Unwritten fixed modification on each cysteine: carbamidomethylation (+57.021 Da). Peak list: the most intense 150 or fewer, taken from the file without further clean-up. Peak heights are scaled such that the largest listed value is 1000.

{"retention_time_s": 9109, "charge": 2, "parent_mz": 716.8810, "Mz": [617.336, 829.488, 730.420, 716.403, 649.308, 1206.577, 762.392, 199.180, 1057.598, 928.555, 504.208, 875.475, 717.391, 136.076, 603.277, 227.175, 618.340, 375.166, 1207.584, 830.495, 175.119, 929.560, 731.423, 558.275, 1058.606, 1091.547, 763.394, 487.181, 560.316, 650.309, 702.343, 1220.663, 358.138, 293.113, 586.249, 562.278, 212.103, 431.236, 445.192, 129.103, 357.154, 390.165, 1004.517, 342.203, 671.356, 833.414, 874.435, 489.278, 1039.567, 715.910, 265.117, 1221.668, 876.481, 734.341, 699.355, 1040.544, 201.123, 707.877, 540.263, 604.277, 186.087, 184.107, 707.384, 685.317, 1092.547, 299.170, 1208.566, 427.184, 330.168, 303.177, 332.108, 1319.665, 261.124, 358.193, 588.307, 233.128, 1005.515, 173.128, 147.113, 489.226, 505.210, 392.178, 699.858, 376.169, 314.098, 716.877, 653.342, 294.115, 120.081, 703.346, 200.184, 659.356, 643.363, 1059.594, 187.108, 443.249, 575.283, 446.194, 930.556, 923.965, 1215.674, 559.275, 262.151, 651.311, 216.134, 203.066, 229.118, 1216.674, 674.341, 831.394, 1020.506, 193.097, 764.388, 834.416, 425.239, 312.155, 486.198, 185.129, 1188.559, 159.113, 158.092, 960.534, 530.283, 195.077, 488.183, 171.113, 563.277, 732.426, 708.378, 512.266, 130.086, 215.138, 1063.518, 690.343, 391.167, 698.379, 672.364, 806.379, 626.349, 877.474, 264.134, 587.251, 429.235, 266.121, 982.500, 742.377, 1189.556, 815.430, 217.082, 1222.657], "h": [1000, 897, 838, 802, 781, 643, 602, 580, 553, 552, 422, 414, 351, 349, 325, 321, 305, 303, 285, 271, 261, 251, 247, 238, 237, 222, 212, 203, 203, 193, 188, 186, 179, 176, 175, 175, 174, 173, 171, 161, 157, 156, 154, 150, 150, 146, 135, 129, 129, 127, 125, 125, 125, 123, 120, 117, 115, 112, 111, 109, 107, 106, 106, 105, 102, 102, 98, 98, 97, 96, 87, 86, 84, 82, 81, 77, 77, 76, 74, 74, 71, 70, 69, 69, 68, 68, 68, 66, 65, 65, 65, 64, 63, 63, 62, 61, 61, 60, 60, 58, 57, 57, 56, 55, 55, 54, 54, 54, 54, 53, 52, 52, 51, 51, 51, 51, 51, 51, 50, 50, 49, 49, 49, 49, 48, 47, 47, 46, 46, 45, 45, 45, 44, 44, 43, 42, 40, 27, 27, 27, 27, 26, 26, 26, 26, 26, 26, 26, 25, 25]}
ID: ILDSELLSMQQR, probability 0.90
Modifications: none
Chemical formula: C60H105N17O21S
Calculated monoisotopic mass: 1431.7392 Da
Mass error: +5.8 ppm
Precursor neutral mass: 1431.747 Da
Explained peaks: 158.09 -> y1-NH3, 175.12 -> y1, 199.18 -> a2, 200.18 -> a2 M+1, 227.18 -> b2, 303.18 -> y2, 312.16 -> SEL-H2O internal, 314.10 -> DSE-H2O internal, 330.17 -> SEL internal, 332.11 -> DSE internal, 342.20 -> b3, 429.24 -> b4, 431.24 -> y3, 443.25 -> SELL internal, 445.19 -> LDSE internal, 446.19 -> LDSE internal M+1, 530.28 -> a5, 540.26 -> b5-H2O, 558.28 -> b5, 559.28 -> b5 M+1, 562.28 -> y4, 563.28 -> y4 M+1, 643.36 -> a6, 649.31 -> y5, 650.31 -> y5 M+1, 651.31 -> y5 M+2, 671.36 -> b6, 672.36 -> b6 M+1, 707.88 -> precursor-H2O(2+), 708.38 -> precursor-H2O(2+) M+1, 716.88 -> precursor(2+), 762.39 -> y6, 763.39 -> y6 M+1, 875.48 -> y7, 876.48 -> y7 M+1, 1004.52 -> y8, 1005.52 -> y8 M+1, 1091.55 -> y9, 1092.55 -> y9 M+1, 1188.56 -> y10-H2O, 1189.56 -> y10-H2O M+1, 1206.58 -> y10, 1207.58 -> y10 M+1, 1319.67 -> y11
Apparently also in the isolation window: NPYEVVIGAGGLSR [z=2] - 212.10 -> b2, 262.15 -> y2, 375.17 -> b3, 489.28 -> y5, 504.21 -> b4, 560.32 -> y6, 603.28 -> b5, 617.34 -> y7, 702.34 -> b6, 730.42 -> y8, 815.43 -> b7, 829.49 -> y9, 928.56 -> y10, 1057.60 -> y11, 1220.66 -> y12

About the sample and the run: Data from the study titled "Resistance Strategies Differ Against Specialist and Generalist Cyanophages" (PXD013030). enzyme=trypsin. Mass spectrometer Q Exactive, fragmentation HCD.